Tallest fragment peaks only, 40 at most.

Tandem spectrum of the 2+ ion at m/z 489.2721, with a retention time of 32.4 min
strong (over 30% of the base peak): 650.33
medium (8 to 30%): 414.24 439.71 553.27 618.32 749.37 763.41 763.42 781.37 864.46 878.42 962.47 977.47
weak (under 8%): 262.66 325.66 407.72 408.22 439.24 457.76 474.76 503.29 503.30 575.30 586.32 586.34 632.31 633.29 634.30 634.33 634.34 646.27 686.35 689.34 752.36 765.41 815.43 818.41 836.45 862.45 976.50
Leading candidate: LTLPASGYR [good]
Modified residues: none | Monoisotopic mass: 976.5342 Da | Intensity explained: 38% | Backbone bonds with an ion: 4 of 8 | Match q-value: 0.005 | Observed mass: 976.530 Da
Assignments: y6^2 = 325.66, y5 = 553.27, y6-NH3 = 633.29, y6 = 650.33, y7 = 763.41, y8 = 864.46

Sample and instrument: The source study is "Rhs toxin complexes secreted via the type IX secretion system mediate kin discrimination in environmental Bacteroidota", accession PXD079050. Taxonomy: Chryseobacterium nematophagum. The sample: material: culture supernatant (secreted proteins); time: overnight culture; extract: TCA precipitation. Enzymatic digestion was performed using trypsin. MS/MS acquired on timsTOF HT.